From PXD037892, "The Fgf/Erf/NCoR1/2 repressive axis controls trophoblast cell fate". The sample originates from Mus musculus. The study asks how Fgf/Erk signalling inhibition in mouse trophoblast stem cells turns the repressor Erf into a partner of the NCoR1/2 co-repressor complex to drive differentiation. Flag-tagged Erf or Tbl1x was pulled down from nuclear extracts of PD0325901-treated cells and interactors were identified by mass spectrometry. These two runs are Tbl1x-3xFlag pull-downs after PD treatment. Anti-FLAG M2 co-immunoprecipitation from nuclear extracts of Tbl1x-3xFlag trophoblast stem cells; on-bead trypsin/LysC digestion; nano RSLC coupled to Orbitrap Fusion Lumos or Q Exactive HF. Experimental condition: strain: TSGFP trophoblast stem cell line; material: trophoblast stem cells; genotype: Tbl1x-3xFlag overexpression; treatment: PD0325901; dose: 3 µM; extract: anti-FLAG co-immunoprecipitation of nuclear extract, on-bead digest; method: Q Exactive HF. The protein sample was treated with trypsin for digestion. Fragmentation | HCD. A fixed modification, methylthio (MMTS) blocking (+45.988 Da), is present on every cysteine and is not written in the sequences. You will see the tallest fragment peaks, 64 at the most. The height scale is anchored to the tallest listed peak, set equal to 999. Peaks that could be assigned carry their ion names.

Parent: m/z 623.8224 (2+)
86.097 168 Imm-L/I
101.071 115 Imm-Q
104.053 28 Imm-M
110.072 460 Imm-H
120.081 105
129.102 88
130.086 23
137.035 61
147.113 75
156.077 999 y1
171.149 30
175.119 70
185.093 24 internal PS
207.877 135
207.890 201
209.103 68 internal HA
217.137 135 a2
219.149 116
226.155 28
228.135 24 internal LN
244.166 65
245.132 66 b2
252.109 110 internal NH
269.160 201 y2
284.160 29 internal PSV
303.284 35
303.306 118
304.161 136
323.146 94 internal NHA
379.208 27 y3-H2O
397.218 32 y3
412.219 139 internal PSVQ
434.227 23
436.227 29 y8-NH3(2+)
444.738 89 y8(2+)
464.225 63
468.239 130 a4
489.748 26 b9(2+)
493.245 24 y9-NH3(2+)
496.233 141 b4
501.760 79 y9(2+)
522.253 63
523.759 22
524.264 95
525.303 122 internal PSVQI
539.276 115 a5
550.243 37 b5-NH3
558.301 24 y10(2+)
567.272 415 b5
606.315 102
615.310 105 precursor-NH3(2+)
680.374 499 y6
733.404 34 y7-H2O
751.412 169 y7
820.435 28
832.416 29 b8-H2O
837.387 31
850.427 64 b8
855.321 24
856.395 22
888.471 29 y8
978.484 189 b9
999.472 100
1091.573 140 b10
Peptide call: MLNHAPSVQIH
ID confidence: 0.99
Close rivals: n/a
Theoretical neutral mass: 1245.6288 Da
Mass error: +1.1 ppm
Matched intensity: 74%
Cleavages seen: 8 of 10
Organism: Mus musculus